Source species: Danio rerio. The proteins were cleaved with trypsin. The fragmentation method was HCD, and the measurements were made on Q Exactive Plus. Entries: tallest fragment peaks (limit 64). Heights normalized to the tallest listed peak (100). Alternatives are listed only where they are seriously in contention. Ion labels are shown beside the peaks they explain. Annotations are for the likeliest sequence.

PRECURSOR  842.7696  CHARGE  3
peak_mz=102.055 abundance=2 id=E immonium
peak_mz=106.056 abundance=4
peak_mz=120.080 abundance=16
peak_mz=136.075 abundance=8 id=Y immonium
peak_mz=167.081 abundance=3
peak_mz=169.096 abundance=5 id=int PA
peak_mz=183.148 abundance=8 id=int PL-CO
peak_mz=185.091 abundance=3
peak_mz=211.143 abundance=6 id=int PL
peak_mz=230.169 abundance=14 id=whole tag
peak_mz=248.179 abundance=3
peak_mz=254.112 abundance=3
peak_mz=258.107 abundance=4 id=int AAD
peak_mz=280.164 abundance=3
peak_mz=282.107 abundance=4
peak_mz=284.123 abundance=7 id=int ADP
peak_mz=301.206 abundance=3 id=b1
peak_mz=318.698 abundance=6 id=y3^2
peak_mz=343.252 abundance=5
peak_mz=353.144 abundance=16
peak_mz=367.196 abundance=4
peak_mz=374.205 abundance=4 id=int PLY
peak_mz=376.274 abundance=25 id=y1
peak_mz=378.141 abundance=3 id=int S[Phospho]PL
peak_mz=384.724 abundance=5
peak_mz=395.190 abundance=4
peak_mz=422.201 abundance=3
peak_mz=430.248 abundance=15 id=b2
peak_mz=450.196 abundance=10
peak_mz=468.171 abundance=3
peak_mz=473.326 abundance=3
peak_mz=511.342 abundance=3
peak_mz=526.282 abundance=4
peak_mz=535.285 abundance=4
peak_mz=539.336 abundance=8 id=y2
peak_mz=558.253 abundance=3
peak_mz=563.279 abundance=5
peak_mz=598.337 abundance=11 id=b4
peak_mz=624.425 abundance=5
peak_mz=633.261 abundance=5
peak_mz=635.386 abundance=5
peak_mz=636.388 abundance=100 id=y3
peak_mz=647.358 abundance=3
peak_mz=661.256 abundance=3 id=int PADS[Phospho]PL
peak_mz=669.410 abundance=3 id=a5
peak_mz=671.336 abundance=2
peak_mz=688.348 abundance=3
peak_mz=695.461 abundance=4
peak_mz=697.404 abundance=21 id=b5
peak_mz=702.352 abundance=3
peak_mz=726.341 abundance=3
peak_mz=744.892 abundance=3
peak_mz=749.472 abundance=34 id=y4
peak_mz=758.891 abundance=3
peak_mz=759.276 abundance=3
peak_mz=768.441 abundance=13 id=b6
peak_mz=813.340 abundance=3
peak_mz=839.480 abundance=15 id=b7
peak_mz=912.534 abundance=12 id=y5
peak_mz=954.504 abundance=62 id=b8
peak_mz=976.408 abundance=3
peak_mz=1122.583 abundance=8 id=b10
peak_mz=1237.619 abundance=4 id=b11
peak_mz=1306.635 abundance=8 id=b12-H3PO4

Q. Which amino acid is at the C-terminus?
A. Lysine, K.

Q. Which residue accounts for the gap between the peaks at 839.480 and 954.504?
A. The step is 115.024; aspartate (D) has residue mass 115.027 and matches it.

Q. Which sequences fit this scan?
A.
* [TMT6plex]-AEPAVAADPADS[Phospho]PLYLPYK[TMT6plex] | 99%

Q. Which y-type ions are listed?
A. y1, y2, y3, y4 and y5.

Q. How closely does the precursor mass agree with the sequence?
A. The expected m/z is 842.7693, making the error +0.4 ppm.

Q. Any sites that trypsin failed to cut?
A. None present.